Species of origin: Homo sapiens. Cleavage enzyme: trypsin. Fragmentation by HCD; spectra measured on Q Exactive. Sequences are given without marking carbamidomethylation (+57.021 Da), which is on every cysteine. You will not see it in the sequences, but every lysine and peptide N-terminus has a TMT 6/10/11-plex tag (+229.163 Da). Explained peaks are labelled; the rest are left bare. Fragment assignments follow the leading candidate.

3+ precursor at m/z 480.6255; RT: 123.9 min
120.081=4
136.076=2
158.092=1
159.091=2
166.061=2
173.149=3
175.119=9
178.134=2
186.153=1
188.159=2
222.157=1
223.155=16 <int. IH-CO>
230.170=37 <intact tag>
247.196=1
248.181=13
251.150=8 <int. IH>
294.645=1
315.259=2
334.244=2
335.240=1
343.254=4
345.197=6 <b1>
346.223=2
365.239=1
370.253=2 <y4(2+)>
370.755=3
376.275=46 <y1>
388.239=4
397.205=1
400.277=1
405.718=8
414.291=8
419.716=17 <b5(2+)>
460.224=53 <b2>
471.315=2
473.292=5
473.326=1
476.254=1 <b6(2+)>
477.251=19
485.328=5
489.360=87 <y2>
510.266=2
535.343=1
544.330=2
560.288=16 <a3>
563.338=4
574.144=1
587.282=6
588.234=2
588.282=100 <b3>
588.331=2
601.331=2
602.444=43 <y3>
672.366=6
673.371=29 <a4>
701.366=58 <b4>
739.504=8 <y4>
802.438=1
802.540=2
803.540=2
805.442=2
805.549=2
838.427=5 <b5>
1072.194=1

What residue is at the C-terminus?
K = lysine.

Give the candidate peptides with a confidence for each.
DDQIHILK - 99%

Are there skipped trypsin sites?
It has none.

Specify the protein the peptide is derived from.
Polyunsaturated fatty acid 5-lipoxygenase (ALOX5, P09917), residues 122 to 129.